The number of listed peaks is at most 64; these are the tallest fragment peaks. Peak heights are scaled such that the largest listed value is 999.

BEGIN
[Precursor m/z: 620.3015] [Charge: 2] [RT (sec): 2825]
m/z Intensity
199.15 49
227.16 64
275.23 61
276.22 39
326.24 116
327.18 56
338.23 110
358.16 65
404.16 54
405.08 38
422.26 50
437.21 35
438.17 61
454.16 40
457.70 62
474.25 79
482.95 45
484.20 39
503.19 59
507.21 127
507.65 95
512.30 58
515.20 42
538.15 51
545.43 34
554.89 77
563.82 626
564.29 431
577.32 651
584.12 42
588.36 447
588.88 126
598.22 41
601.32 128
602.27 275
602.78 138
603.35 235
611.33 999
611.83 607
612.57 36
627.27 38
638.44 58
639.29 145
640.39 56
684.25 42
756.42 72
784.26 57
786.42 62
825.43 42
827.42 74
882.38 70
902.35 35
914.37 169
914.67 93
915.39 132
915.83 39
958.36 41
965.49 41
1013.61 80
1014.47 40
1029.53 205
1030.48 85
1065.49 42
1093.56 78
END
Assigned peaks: 338.23 (y2) | 639.29 (y5) | 786.42 (y6) | 914.37 (y8) | 1029.53 (y9) | 563.82 (y10(2+)) | 326.24 (b3) | 454.16 (b5) | 601.32 (b6) | 902.35 (b9) | 1065.49 (b10) | 684.25 (b7-H2O) | 611.33 (prec-H2O(2+)) | 640.39 (y5 iso1) | 1030.48 (y9 iso1)
Match: LPDGAM[+15.9949]TTVYR
Reliability: 99%
Elemental formula: C53H86N14O18S; Bond coverage: 7 of 10; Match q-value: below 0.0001; Source protein: Probable threonine--tRNA ligase, cytoplasmic (AB1Y20_004623, A0AB34IZL9); Measured neutral mass: 1238.588 Da

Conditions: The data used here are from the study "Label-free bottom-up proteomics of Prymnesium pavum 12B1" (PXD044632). Taxonomy: Prymnesium parvum. Sample details: strain: 12B1; material: lyophilized cell pellet; extract: tryptic peptides (urea/SDS lysate). Proteolytic enzyme: trypsin. Fragment spectra were generated by CID and measured on Orbitrap Fusion. Fragments were measured at unit resolution, so match them within 0.5 m/z.